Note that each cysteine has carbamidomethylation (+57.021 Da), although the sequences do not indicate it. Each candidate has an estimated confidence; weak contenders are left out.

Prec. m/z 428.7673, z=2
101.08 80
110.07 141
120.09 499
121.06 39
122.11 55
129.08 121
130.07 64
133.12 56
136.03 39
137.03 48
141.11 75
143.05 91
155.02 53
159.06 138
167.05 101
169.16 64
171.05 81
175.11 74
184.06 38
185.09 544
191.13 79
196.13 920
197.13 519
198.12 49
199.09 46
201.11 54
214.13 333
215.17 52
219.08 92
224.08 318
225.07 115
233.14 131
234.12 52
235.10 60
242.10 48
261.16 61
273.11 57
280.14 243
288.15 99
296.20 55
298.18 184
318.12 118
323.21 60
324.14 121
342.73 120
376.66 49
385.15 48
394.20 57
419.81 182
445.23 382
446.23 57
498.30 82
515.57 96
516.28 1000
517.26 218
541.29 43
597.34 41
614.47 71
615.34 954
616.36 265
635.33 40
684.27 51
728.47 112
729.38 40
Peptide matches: {"QLVAFIR(+10.01)": "firm"}
Mods: a heavy SILAC label on R7
Precursor error: -0.6 ppm
Share of listed intensity explained: 59%
Backbone bonds with an ion: 6 of 6
Species: Homo sapiens
Matched peaks:
a1	101.08
imm. F	120.09
y1-H2O	167.05
y1	185.09
a2	214.13
b2-H2O	224.08
b2	242.10
y2-H2O	280.14
y2	298.18
b3-H2O	323.21
b3-NH3	324.14
b4-H2O	394.20
prec-H2O++	419.81
y3	445.23
y3 13C	446.23
y4-H2O	498.30
y4	516.28
y4 13C	517.26
b5-H2O	541.29
y5-H2O	597.34
y5	615.34
y5 13C	616.36
y6	728.47
y6 13C	729.38

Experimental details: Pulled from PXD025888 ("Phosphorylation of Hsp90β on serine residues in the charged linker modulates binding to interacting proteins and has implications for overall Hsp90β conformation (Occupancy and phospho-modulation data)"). This one is from Homo sapiens. The experiment used Orbitrap Fusion as its mass spectrometer. Low-resolution MS/MS; allow 0.5 m/z on fragment masses.